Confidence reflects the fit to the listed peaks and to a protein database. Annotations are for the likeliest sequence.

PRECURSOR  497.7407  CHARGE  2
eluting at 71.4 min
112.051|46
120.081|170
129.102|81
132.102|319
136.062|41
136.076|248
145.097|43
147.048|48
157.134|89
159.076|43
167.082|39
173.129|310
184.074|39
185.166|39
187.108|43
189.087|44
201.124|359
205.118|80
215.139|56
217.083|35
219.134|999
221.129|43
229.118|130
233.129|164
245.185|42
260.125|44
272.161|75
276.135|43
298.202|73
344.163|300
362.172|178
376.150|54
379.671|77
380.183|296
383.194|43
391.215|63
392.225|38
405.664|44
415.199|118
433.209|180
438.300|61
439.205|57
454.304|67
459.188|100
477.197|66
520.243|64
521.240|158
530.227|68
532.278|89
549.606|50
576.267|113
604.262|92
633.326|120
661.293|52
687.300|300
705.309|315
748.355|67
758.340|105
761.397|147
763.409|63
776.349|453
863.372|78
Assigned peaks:
132.102	y1
219.134	y2
391.215	y4
229.118	b2
604.262	b5
705.309	b6
776.349	b7
863.372	b8
272.161	y3-H2O
633.326	y6-H2O
748.355	y7-H2O
687.300	b6-H2O
758.340	b7-H2O
201.124	a2
576.267	a5
159.076	internal-AS
260.125	internal-TAS
344.163	internal-PYT-H2O
362.172	internal-PYT
376.150	internal-DPY
433.209	internal-PYTA
477.197	internal-DPYT
520.243	internal-PYTAS
136.076	immonium Y
Suggested sequence: VEDPYTASL
Certainty: firm
Close rivals: none
Error: +1.4 ppm; Intensity explained: 61%; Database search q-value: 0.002; Organism: Homo sapiens; Precursor neutral mass: 993.467 Da; Order not shown by the fragments: V1-E2, D3-Y5

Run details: The biological source of the sample is Homo sapiens. Experimental condition: material: primary tumor tissue (colon); clinical group: colorectal adenocarcinoma; extract: HLA class I peptides (W6/32 immunoprecipitation). Which protease was used? None; the peptides were measured undigested. Instrument = Orbitrap Ascend.